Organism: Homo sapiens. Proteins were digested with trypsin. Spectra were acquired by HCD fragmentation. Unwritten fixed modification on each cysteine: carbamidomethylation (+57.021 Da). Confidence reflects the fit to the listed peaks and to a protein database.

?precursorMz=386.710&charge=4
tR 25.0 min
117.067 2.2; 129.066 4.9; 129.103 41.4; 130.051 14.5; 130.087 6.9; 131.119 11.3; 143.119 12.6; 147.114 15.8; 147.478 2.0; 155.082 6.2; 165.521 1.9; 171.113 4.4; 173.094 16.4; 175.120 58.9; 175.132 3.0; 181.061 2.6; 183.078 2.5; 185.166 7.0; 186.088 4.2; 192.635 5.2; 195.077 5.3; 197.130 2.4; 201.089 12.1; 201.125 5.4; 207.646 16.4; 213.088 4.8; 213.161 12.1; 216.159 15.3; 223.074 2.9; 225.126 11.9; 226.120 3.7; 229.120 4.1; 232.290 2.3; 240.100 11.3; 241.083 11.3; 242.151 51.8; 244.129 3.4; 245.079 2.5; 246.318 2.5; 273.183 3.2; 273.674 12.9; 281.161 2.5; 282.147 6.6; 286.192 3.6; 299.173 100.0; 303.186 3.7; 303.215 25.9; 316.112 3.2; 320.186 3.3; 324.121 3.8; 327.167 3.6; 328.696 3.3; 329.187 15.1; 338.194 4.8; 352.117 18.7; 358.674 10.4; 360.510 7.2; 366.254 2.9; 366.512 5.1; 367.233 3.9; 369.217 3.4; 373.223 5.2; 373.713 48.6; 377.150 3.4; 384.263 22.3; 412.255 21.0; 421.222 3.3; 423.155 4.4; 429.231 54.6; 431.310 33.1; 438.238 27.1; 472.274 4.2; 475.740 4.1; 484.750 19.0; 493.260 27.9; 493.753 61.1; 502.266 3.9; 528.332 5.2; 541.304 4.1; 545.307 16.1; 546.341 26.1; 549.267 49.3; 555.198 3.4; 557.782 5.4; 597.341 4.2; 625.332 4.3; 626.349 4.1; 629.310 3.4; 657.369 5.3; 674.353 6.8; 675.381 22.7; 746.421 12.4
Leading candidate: LQGLEQEAEN(+0.98)KKR
Estimated confidence: 99%
Other contenders: none found
Elemental formula: C64H110N20O24
Theoretical neutral mass: 1542.8002 Da
Share of listed intensity explained: 65%
Residues the ladder does not order: L1-Q2
Annotated peaks: 175.120 y(1), 303.215 y(2), 431.310 y(3), 216.159 y(3)++, 546.341 y(4), 273.674 y(4)++, 675.381 y(5), 338.194 y(5)++, 746.421 y(6), 373.713 y(6)++, 438.238 y(7)++, 502.266 y(8)++, 242.151 b(2), 299.173 b(3), 412.255 b(4), 541.304 b(5), 286.192 y(2)-NH3, 207.646 y(3)-NH3++, 528.332 y(4)-H2O, 657.369 y(5)-H2O, 329.187 y(5)-H2O++, 429.231 y(7)-H2O++, 493.260 y(8)-H2O++, 493.753 y(8)-NH3++, 557.782 y(9)-H2O++, 225.126 b(2)-NH3, 281.161 b(3)-H2O, 282.147 b(3)-NH3, 384.263 a(4), 143.119 int. GL-CO, 171.113 int. GL, 173.094 int. EA-CO, 183.078 int. EA-H2O, 186.088 int. QG, 201.089 int. EA, 244.129 int. N(+0.98)K, 245.079 int. EN(+0.98)